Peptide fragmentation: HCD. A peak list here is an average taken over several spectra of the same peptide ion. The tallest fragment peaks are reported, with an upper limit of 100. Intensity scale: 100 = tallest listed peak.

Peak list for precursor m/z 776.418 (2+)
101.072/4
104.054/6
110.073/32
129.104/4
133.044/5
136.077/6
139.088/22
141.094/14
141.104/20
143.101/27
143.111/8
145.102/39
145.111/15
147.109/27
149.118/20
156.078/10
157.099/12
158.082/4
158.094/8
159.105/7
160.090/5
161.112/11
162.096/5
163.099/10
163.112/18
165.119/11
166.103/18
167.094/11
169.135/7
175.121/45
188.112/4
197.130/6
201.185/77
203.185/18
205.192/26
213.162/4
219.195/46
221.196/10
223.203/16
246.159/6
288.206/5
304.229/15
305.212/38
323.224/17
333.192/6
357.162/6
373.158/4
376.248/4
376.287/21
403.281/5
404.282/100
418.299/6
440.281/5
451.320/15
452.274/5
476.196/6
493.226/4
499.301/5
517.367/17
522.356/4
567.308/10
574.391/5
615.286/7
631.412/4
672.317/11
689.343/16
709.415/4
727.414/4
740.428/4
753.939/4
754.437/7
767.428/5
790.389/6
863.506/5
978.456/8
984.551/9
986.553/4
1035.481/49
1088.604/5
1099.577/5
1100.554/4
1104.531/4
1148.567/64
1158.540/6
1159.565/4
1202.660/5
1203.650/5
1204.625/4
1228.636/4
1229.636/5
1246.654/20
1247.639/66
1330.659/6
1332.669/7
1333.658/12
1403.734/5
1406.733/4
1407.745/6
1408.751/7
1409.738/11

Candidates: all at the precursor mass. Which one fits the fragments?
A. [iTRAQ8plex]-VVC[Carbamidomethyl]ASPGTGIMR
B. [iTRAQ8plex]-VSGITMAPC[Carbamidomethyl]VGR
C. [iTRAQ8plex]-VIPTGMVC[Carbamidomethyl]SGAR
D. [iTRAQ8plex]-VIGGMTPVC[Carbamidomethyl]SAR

[iTRAQ8plex]-VIGGMTPVC[Carbamidomethyl]SAR, option D. b and y ions matched in the spectrum: 4 for A, 4 for B, 6 for C and 14 for D.

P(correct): 0.99
Fragment assignments:
ion	m/z
y1	175.121
y2	246.159
y3	333.192
y4	493.226
y6	689.343
y7	790.389
y9	978.456
y10	1035.481
y11	1148.567
b1	404.282
b2	517.367
b3	574.391
b4	631.412
b6	863.506
y1-NH3	158.094
y4-NH3	476.196
y6-NH3	672.317
a1	376.287
precursor-H2O^2	767.428
internal-PVC[Carbamidomethyl]	357.162
imm(M)	104.054
imm(C(cam))	133.044
intact tag	305.212